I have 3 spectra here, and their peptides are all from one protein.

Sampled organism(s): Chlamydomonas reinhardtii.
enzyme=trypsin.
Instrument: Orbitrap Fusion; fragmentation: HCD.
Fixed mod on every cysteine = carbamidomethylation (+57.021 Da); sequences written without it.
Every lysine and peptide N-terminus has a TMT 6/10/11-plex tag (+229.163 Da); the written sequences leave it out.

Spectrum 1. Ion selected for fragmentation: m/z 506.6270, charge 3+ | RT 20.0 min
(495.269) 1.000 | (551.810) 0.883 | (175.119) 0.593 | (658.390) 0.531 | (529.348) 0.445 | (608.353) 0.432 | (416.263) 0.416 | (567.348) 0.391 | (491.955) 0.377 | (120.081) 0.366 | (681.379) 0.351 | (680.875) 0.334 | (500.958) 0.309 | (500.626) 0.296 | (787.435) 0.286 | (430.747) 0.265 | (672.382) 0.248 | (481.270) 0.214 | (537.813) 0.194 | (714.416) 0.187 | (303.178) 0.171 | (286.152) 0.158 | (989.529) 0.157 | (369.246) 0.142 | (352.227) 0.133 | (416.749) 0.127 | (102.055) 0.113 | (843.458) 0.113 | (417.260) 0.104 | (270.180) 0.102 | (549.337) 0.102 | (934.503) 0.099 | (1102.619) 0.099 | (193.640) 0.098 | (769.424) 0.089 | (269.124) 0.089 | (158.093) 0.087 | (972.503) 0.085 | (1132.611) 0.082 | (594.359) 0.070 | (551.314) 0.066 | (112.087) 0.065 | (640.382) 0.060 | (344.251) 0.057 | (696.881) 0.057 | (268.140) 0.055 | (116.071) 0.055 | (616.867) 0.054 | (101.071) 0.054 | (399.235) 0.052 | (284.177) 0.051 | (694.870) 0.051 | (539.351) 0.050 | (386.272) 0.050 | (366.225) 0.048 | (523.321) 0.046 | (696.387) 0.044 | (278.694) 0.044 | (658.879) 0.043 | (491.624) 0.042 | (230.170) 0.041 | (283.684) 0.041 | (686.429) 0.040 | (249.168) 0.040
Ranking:
* RPTFEEIIQR 0.99
Interpreted peaks:
| m/z | ion |
|---|---|
| 495.269 | b6 2+ |
| 551.810 | b7 2+ |
| 175.119 | y1 |
| 658.390 | y5 |
| 529.348 | y4 |
| 608.353 | b8 2+ |
| 416.263 | y3 |
| 567.348 | b3-NH3 |
| 120.081 | Imm-F |
| 500.958 | parent-H2O 3+ M+1 |
| 500.626 | parent-H2O 3+ |
| 787.435 | y6 |
| 430.747 | b5 2+ |
| 672.382 | b9 2+ |
| 714.416 | b4-NH3 |
| 303.178 | y2 |
| 286.152 | y2-NH3 |
| 989.529 | b6 |
| 102.055 | Imm-E |
| 843.458 | b5-NH3 |
| 934.503 | y7 |
| 1102.619 | b7 |
| 193.640 | b1 2+ |
| 769.424 | y6-H2O |
| 158.093 | y1-NH3 |
| 972.503 | b6-NH3 |
| 1132.611 | y9 |
| 112.087 | Imm-R-NH3 |
| 640.382 | y5-H2O |
| 101.071 | Imm-Q |
| 399.235 | y3-NH3 |
| 284.177 | b3-NH3 2+ |
| 386.272 | b1 |
| 366.225 | b4 2+ |
| 230.170 | intact tag |
| 283.684 | b3-H2O 2+ |

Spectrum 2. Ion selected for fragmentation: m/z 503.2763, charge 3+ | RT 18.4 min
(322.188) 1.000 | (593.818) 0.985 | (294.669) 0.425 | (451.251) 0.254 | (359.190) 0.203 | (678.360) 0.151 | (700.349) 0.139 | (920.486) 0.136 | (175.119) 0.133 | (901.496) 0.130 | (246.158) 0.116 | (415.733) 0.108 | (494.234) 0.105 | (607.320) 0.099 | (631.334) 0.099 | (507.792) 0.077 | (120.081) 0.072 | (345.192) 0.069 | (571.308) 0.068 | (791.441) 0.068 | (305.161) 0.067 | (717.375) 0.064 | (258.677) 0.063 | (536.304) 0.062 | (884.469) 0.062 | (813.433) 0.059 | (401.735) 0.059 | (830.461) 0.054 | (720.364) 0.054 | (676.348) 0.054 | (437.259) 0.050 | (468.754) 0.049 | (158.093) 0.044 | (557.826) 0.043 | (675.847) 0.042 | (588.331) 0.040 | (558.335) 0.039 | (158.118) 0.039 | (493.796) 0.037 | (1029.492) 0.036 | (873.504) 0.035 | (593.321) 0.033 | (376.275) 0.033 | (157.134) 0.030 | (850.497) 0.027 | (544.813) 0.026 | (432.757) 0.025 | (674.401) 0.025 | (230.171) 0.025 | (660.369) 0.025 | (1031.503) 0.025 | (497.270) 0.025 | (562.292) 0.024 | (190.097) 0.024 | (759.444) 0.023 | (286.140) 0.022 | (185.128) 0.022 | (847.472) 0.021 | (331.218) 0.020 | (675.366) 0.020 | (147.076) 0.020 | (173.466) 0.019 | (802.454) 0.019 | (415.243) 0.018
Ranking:
* RSDEIAIGDFR 0.99
Interpreted peaks:
| m/z | ion |
|---|---|
| 322.188 | y2 |
| 593.818 | b9 2+ |
| 294.669 | b3 2+ |
| 451.251 | b6 2+ |
| 359.190 | b4 2+ |
| 678.360 | y6 |
| 700.349 | b4-NH3 |
| 920.486 | y8 |
| 175.119 | y1 |
| 901.496 | b6 |
| 415.733 | b5 2+ |
| 494.234 | y4 |
| 607.320 | y5 |
| 507.792 | b7 2+ |
| 120.081 | Imm-F |
| 571.308 | b3-NH3 |
| 791.441 | y7 |
| 305.161 | y2-NH3 |
| 717.375 | b4 |
| 536.304 | b8 2+ |
| 884.469 | b6-NH3 |
| 813.433 | b5-NH3 |
| 830.461 | b5 |
| 158.093 | y1-NH3 |
| 588.331 | b3 |
| 873.504 | a6 |
| 157.134 | internal-IA-CO |
| 230.171 | intact tag |
| 497.270 | parent-H2O 3+ |
| 286.140 | internal-IGD |
| 185.128 | internal-IA |

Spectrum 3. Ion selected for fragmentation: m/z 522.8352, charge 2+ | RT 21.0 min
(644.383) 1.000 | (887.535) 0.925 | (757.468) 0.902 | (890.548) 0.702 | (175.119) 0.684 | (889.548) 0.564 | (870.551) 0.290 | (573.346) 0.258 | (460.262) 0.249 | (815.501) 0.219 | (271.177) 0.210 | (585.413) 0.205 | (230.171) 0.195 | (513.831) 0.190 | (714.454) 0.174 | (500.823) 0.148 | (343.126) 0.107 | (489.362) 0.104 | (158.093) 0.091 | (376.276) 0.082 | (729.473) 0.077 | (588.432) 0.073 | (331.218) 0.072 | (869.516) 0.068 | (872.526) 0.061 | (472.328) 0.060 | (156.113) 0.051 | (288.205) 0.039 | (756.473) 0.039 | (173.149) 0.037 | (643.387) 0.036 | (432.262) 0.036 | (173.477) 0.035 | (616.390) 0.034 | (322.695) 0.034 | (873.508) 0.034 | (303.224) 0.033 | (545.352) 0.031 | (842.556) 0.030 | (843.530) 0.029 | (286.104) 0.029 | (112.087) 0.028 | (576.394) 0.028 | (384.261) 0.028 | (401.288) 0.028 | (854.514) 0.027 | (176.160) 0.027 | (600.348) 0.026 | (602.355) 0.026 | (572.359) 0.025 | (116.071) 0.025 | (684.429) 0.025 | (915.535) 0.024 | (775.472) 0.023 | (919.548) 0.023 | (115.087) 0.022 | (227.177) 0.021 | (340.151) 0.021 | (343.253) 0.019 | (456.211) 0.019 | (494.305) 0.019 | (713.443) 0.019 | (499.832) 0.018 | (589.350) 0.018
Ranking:
* TEIAILR 0.99
Interpreted peaks:
| m/z | ion |
|---|---|
| 644.383 | b4 |
| 757.468 | b5 |
| 175.119 | y1 |
| 870.551 | b6 |
| 573.346 | b3 |
| 460.262 | b2 |
| 271.177 | y2-NH3 |
| 585.413 | y5 |
| 230.171 | intact tag |
| 513.831 | parent-H2O 2+ |
| 714.454 | y6 |
| 158.093 | y1-NH3 |
| 729.473 | a5 |
| 331.218 | b1 |
| 472.328 | y4 |
| 288.205 | y2 |
| 616.390 | a4 |
| 303.224 | a1 |
| 545.352 | a3 |
| 842.556 | a6 |
| 112.087 | Imm-R-NH3 |
| 384.261 | y3-NH3 |
| 401.288 | y3 |
| 227.177 | internal-IL |

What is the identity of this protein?
Protein kinase domain-containing protein (CHLRE_03g168150v5, A0A2K3DWW9).

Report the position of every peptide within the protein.
RSDEIAIGDFR (194-204), TEIAILR (205-211), RPTFEEIIQR (431-440).

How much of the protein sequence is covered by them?
covered=28; length=466 residues; coverage=6%